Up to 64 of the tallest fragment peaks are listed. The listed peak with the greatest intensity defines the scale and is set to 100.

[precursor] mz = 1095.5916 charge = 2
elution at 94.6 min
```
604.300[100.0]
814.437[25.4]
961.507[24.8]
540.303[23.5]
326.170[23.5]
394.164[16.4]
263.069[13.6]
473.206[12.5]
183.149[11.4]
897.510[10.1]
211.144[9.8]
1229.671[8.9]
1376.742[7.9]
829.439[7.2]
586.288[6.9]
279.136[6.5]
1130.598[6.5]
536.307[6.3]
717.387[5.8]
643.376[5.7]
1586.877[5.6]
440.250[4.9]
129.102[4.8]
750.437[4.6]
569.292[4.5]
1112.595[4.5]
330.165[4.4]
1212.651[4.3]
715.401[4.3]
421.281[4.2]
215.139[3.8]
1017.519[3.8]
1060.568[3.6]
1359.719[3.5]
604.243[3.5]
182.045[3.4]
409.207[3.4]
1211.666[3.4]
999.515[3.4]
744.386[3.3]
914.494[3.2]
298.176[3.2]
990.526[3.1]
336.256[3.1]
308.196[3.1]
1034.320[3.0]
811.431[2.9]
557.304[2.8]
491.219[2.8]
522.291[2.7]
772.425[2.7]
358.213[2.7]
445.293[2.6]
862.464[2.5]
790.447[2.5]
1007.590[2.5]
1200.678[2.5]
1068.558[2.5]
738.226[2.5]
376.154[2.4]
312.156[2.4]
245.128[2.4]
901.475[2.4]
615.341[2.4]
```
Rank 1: TTIAAEKNSTIVFPLPIDM(+15.99)L
Assignment confidence: 99%
Not ruled out: none
Formula: C99H164N22O31S | Mass error: +1.5 ppm | Explained intensity: 85% | Bond coverage: 10 of 19 | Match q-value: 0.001 | Source protein: Stomatin (STOM, P27105) | Precursor neutral mass: 2189.169 Da | Stretches of unproven order: T1-K7, S9-T10, P16-I17, M19-L20
Fragment annotation:
| m/z | ion |
|---|---|
| 183.149 | int(PL-CO) |
| 211.144 | int(PL) |
| 215.139 | y2-CH4SO |
| 245.128 | int(FP) |
| 263.069 | int(DM(+15.99)) |
| 279.136 | y2 |
| 298.176 | b3-H2O |
| 308.196 | int(PLP) |
| 326.170 | int(PID) |
| 330.165 | y3-CH4SO |
| 358.213 | int(FPL) |
| 376.154 | y3-H2O |
| 394.164 | y3 |
| 421.281 | int(PLPI) |
| 440.250 | b5-H2O |
| 473.206 | int(PIDM(+15.99)) |
| 536.307 | int(PLPID) |
| 540.303 | y5-CH4SO |
| 569.292 | b6-H2O |
| 586.288 | y5-H2O |
| 604.300 | y5 |
| 615.341 | b12(2+) |
| 715.401 | b7 |
| 717.387 | y6 |
| 750.437 | y7-CH4SO |
| 811.431 | b8-H2O |
| 814.437 | y7 |
| 829.439 | b8 |
| 897.510 | y8-CH4SO |
| 961.507 | y8 |
| 999.515 | b10-H2O |
| 1017.519 | b10 |
| 1060.568 | y9 |
| 1112.595 | b11-H2O |
| 1130.598 | b11 |
| 1211.666 | b12-H2O |
| 1212.651 | b12-NH3 |
| 1229.671 | b12 |
| 1359.719 | b13-NH3 |
| 1376.742 | b13 |
| 1586.877 | b15 |

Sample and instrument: The sample was obtained from Homo sapiens. Conditions of this sample: extract: HLA-I bound peptides (immunoprecipitation). Note that the peptides were measured with no protease digestion. Fragmentation was carried out by HCD, with Orbitrap Fusion Lumos as the instrument.